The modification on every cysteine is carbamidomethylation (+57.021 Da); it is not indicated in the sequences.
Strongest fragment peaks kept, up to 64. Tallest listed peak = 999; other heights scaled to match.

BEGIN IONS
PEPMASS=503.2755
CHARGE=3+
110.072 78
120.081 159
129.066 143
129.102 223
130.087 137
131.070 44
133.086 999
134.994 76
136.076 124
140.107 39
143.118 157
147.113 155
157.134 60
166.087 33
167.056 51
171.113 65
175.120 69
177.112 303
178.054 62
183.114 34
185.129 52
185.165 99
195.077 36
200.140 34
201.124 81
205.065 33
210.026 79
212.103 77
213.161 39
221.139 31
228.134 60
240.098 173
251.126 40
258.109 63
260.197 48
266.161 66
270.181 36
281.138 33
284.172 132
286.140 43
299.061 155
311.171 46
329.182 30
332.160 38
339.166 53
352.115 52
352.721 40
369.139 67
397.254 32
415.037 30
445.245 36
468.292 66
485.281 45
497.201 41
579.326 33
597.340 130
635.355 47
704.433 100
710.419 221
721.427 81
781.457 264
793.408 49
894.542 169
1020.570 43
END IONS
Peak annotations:
- y1 +K, 147.113
- y2 +H, 284.172
- y3 +L, 397.254
- y4 +A, 468.292
- y5 +E, 597.340
- y6 +L, 710.419
- y7 +A, 781.457
- y8 +L, 894.542
- b2 +EQ, 258.109
- y1-H2O, 129.102
- y1-NH3, 130.087
- y2-H2O, 266.161
- y5-H2O, 579.326
- b2-H2O, 240.098
- b3-H2O, 369.139
- b5-H2O, 497.201
- int(AGV), 228.134
- int(GVL), 270.181
- imm. H, 110.072
Sequence: EQEAGVLALEALHK - firm
Modified residues: none
Error: +0.3 ppm
Backbone bonds with an ion: 9 of 13
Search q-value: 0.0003
Measured neutral mass: 1506.805 Da

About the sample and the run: The study's record names Chlamydomonas reinhardtii and Saccharomyces cerevisiae. Conditions of this sample: material: cell lysate; medium: full medium with 2% glucose; extract: GFP-Trap co-immunoprecipitation, on-bead tryptic digest. The proteins underwent trypsin digestion. Acquisition was done on Q Exactive HF. The software merged each recognised isotope cluster into one peak at charge 1.